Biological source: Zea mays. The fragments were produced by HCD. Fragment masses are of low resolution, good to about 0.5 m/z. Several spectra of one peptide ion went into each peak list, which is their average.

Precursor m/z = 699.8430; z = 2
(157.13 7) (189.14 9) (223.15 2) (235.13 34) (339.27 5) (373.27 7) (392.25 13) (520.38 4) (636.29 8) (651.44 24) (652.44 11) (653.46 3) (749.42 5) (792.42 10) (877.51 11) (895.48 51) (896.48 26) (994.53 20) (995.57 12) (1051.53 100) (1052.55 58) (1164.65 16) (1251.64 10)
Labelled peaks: {"651.44": "y5", "895.48": "y7 +ED", "994.53": "y8 +V", "1051.53": "y9 +G", "1164.65": "y10 +I", "1251.64": "y11 +S", "235.13": "b2 +FS", "749.42": "y6-NH3", "877.51": "b8-H2O", "652.44": "y5 13C", "896.48": "y7 13C", "995.57": "y8 13C", "1052.55": "y9 13C"}
Hits:
1) FSIGVEDFEDLK	99%
Modified residues: none
Backbone bonds with an ion: 6 of 11